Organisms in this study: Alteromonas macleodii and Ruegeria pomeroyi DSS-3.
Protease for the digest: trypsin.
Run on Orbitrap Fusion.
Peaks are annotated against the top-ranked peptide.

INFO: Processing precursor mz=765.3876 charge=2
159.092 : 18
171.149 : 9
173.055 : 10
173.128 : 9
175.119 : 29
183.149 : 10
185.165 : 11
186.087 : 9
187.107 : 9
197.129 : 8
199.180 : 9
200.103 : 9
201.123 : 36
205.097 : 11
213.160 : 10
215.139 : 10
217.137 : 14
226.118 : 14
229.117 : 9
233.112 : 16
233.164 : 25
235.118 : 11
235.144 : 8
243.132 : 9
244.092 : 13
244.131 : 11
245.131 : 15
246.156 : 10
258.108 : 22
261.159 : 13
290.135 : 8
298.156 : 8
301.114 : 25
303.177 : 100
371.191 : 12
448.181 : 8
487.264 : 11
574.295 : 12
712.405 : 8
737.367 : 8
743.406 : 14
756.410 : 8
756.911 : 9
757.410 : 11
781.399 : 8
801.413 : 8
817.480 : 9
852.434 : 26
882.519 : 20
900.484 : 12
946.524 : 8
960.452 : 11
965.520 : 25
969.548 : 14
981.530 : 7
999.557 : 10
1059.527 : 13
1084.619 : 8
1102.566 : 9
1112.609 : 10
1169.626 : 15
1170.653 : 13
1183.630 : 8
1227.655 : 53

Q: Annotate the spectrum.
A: 233.112: y2, 233.164: a2, 261.159: b2, 290.135: y3, 781.399: b7, 852.434: b8, 965.520: b9, 1112.609: b10, 1169.626: b11

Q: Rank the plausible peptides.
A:
- FLNPHTAALFGAGDV [0.99]

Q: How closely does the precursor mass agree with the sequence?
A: -4.4 ppm, based on a calculated m/z of 765.3910.